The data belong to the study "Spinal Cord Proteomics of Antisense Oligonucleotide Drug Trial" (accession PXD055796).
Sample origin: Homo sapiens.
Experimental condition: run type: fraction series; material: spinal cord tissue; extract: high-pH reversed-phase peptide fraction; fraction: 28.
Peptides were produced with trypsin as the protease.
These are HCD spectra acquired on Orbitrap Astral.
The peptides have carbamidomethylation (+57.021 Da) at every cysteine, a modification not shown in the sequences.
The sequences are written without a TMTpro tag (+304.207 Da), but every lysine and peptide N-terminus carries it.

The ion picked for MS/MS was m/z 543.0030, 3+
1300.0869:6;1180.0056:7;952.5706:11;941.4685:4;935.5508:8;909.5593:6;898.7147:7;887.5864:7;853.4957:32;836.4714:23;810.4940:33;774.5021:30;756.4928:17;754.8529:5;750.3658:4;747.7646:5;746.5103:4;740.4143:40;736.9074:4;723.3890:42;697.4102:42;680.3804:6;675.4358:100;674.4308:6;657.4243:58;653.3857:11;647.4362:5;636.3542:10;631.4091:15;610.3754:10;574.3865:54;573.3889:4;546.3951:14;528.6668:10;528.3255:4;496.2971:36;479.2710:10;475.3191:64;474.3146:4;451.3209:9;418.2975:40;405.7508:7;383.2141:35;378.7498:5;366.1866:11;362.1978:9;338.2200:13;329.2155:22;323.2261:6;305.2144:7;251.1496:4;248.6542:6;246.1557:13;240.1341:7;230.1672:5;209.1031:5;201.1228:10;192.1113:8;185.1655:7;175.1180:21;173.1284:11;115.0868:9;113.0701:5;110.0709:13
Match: IGVTVLSR[Deamidated]IHAR - 0.90
Molecular formula: C66[13C]7H128N20[15N]2O19
Intensity explained: 73%
Bond coverage: 11 of 11
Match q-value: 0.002
From protein: Carbonyl reductase [NADPH] 1 (CBR1, P16152)
Order taken from the database: none
Assignments:
1300.0869:6 (n/a);1180.0056:7 (n/a);952.5706:11 (y8);941.4685:4 (n/a);935.5508:8 (n/a);909.5593:6 (n/a);898.7147:7 (n/a);887.5864:7 (b6);853.4957:32 (y7);836.4714:23 (y7-17);810.4940:33 (n/a);774.5021:30 (b5);756.4928:17 (b5-18);754.8529:5 (n/a);750.3658:4 (n/a);747.7646:5 (n/a);746.5103:4 (a5);740.4143:40 (y6);736.9074:4 (n/a);723.3890:42 (y6-17);697.4102:42 (n/a);680.3804:6 (n/a);675.4358:100 (b4);674.4308:6 (n/a);657.4243:58 (b4-18);653.3857:11 (y5);647.4362:5 (a4);636.3542:10 (y5-17);631.4091:15 (n/a);610.3754:10 (n/a);574.3865:54 (b3);573.3889:4 (n/a);546.3951:14 (a3);528.6668:10 (n/a);528.3255:4 (n/a);496.2971:36 (y4);479.2710:10 (y4-17);475.3191:64 (b2);474.3146:4 (n/a);451.3209:9 (n/a);418.2975:40 (b1);405.7508:7 (n/a);383.2141:35 (y3);378.7498:5 (n/a);366.1866:11 (y3-17);362.1978:9 (y6-17^2);338.2200:13 (n/a);329.2155:22 (n/a);323.2261:6 (n/a);305.2144:7 (whole tag);251.1496:4 (int. IH);248.6542:6 (y4^2);246.1557:13 (y2);240.1341:7 (n/a);230.1672:5 (n/a);209.1031:5 (int. HA);201.1228:10 (int. VT);192.1113:8 (y3^2);185.1655:7 (n/a);175.1180:21 (y1);173.1284:11 (int. VT-28);115.0868:9 (n/a);113.0701:5 (n/a);110.0709:13 (immonium H)